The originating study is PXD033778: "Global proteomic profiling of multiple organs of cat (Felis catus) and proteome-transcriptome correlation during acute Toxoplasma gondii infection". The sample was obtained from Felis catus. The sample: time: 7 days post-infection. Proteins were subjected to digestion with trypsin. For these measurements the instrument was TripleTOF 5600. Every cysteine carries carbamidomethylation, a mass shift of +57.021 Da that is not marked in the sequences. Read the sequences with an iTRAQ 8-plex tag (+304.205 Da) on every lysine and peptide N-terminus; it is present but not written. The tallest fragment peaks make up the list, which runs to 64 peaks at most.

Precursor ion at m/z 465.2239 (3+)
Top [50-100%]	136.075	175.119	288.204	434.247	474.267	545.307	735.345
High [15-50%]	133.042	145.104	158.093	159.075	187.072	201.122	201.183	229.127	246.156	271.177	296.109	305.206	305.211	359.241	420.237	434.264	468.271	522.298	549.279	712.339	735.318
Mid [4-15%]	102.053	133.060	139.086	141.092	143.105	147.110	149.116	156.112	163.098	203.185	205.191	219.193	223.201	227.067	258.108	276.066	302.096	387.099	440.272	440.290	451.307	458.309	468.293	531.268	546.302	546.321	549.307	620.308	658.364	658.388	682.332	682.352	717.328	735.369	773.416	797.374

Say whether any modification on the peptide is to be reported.
None to report.

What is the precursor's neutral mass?
1392.650 Da; that is (m/z − 1.00728) times 3.

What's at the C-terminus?
Arginine (R)

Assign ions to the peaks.
175.119 -> y1, 246.156 -> y2, 359.241 -> y3, 522.298 -> y4, 682.332 -> y5, 797.374 -> y6, 468.271 -> b1, 712.339 -> b3, 158.093 -> y1-17, 229.127 -> y2-17, 440.290 -> a1, 102.053 -> E immonium, 133.042 -> C(cam) immonium, 136.075 -> Y immonium, 305.211 -> tag ion

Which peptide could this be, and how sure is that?
YEDCYLAR
ID confidence: secure, 99%

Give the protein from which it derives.
Serotransferrin (TF, A0ABI7XZV6), residues 262 to 269.

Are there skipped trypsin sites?
No.